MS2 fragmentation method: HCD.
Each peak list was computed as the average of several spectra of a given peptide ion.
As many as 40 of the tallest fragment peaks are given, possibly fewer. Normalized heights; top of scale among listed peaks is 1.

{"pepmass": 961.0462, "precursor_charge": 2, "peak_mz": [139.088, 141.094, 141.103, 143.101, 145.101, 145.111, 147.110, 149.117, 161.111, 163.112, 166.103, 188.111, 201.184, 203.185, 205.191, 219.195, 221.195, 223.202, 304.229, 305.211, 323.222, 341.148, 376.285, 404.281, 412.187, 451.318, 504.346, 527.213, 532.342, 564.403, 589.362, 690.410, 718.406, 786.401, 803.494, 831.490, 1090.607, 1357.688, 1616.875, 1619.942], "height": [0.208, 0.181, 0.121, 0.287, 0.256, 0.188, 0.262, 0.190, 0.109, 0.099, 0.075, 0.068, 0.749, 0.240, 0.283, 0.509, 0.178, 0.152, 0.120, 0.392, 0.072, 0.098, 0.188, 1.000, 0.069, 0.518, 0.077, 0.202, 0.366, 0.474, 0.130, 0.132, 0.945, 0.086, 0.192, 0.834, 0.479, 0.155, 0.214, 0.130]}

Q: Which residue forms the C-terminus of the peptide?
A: Lysine [K].

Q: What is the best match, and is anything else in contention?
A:
1) (itraq8)-VQGEIPENADLK(itraq8) - very strong

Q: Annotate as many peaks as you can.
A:
b1	404.28
b4	718.41
b5	831.49
y1	451.32
y7	1090.61
y2	564.40
cleaved tag	305.21
b2	532.34
int(PENAD)	527.21
a5	803.49
a1	376.29
b10	1357.69
a4	690.41
b3	589.36
int(PEN)	341.15
a2	504.35
int(PENA)	412.19

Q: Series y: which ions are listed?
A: y1, y2 and y7.

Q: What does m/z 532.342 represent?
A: For m/z 532.342, the assignment is b2: the first 2 residues (VQ), charge 1+.

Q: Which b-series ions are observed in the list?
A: b1, b2, b3, b4, b5 and b10.